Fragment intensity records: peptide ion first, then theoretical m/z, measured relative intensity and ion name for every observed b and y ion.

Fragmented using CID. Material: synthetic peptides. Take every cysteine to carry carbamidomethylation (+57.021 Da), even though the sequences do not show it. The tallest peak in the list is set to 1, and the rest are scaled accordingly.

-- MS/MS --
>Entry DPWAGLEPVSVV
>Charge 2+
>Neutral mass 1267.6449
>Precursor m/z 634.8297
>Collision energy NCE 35
Peak m/z,RA,ion
213.087,0.01,b2
217.155,0.15,y2
304.187,0.15,y3
399.166,0.08,b3
403.255,0.03,y4
470.203,0.12,b4
500.308,0.87,y5
527.225,0.11,b5
629.350,0.01,y6
640.309,0.31,b6
742.435,0.05,y7
769.352,1.00,b7
799.456,0.08,y8
866.404,0.03,b8
870.493,0.07,y9
965.473,0.79,b9
1052.505,0.52,b10
1056.572,0.01,y10
1151.573,0.41,b11
1153.625,0.02,y11

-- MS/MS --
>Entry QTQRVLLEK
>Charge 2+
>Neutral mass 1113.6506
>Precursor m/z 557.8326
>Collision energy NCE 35
Peak m/z,RA,ion
230.114,0.03,b2
251.665,0.01,y4(2+)
276.155,0.34,y2
307.174,0.02,b5(2+)
358.172,0.02,b3
363.716,0.06,b6(2+)
389.239,0.46,y3
420.259,0.07,b7(2+)
484.780,0.50,b8(2+)
493.803,0.22,y8(2+)
502.324,0.22,y4
514.273,0.11,b4
601.392,0.09,y5
613.342,0.17,b5
726.426,0.58,b6
757.493,0.09,y6
839.510,1.00,b7
885.552,0.12,y7
968.552,1.00,b8
986.599,0.21,y8

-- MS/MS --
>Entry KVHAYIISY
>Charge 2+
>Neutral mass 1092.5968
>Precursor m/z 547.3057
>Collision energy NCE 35
Peak m/z,RA,ion
182.081,0.18,y1
228.171,0.02,b2
269.113,0.64,y2
300.169,0.01,b5(2+)
356.711,0.02,b6(2+)
365.230,0.12,b3
382.197,0.11,y3
413.253,0.24,b7(2+)
433.724,0.02,y7(2+)
436.267,0.09,b4
456.769,0.88,b8(2+)
483.258,0.01,y8(2+)
495.281,0.09,y4
599.330,0.20,b5
658.345,0.05,y5
712.414,0.31,b6
729.382,0.05,y6
825.498,1.00,b7
866.441,0.05,y7
912.530,0.22,b8
965.509,0.01,y8

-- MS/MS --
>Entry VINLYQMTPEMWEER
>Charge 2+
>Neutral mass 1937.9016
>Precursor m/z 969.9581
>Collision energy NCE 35
Peak m/z,RA,ion
304.162,0.06,y2
327.203,0.08,b3
433.204,0.08,y3
440.287,0.09,b4
488.713,0.01,y7(2+)
539.237,0.01,y8(2+)
603.350,0.16,b5
619.283,0.20,y4
668.787,0.01,y10(2+)
731.409,0.19,b6
750.318,0.27,y11(2+)
750.324,0.27,y5
806.860,0.01,y12(2+)
862.449,0.35,b7
863.882,0.20,y13(2+)
879.367,0.04,y6
920.424,0.01,y14(2+)
963.497,0.01,b8
976.419,0.85,y7
1060.550,0.01,b9
1077.467,1.00,y8
1189.592,0.05,b10
1208.507,0.60,y9
1320.633,0.11,b11
1336.566,0.60,y10
1499.629,0.32,y11
1506.712,0.10,b12
1612.713,0.04,y12
1635.755,0.03,b13
1726.756,0.01,y13
1764.797,0.03,b14

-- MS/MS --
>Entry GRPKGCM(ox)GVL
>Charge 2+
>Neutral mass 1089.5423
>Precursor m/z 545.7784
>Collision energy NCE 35
Peak m/z,RA,ion
214.130,0.31,b2
231.170,0.01,y2
288.192,0.02,y3
311.183,0.01,b3
328.668,0.03,b6(2+)
430.697,0.06,b8(2+)
435.227,0.11,y4
439.217,0.31,y8(2+)
439.278,0.31,b4
480.231,1.00,b9(2+)
496.299,0.10,b5
517.268,0.02,y9(2+)
595.258,0.06,y5
652.279,0.04,y6
656.330,0.06,b6
780.374,0.01,y7
803.365,0.05,b7
860.387,0.04,b8
877.427,0.26,y8
959.455,0.01,b9